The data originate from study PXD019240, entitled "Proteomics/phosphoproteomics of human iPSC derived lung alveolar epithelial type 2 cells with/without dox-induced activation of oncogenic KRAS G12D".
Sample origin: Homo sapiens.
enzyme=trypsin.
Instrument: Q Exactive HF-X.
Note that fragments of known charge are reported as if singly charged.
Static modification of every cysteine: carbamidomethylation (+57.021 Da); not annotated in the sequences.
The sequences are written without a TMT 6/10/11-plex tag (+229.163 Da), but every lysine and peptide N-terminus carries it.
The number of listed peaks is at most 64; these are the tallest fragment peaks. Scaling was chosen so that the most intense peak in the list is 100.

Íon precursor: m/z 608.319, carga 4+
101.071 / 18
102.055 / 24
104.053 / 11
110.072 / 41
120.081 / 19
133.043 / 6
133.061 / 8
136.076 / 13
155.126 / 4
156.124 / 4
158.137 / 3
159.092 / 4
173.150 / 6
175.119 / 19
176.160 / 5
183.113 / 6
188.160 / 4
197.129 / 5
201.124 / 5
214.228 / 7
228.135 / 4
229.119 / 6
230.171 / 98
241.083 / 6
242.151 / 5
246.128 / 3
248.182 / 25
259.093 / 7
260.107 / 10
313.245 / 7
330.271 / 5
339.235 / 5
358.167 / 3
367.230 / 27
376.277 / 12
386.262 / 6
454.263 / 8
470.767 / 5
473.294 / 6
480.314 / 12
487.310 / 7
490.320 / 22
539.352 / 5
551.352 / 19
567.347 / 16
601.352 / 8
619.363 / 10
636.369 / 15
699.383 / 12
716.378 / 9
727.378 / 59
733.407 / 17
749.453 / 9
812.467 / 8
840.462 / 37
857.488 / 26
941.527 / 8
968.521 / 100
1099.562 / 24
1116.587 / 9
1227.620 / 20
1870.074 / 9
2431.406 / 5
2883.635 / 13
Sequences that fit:
1) HSLCLQMQVEELNEKN | 99%
Chemical formula: C97[13C]8H174N26[15N]2O33S2; Matched intensity: 70%; Cleavages seen: 12 of 15; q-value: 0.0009; Source protein: Calcium uniporter regulatory subunit MCUb, mitochondrial (MCUB, Q9NWR8); Position in protein: 321-336; Order not shown by the fragments: V9-L12
Explained peaks:
- immonium Q, 101.071
- immonium E, 102.055
- immonium M, 104.053
- immonium H, 110.072
- immonium C(cam), 133.043
- y1, 133.061
- int. SL-H2O, 183.113
- int. SL, 201.124
- int. QV, 228.135
- int. VE, 229.119
- tag ion, 230.171
- int. EE-H2O, 241.083
- int. LQ, 242.151
- int. EE, 259.093
- int. QM, 260.107
- a1, 339.235
- b1, 367.230
- b2, 454.263
- y2-NH3, 473.294
- int. EK, 487.310
- y2, 490.320
- a3, 539.352
- b3, 567.347
- y3-H2O, 601.352
- y3, 619.363
- a4, 699.383
- y4-NH3, 716.378
- b4, 727.378
- y4, 733.407
- a5, 812.467
- b5, 840.462
- b6, 968.521
- b7, 1099.562
- b8, 1227.620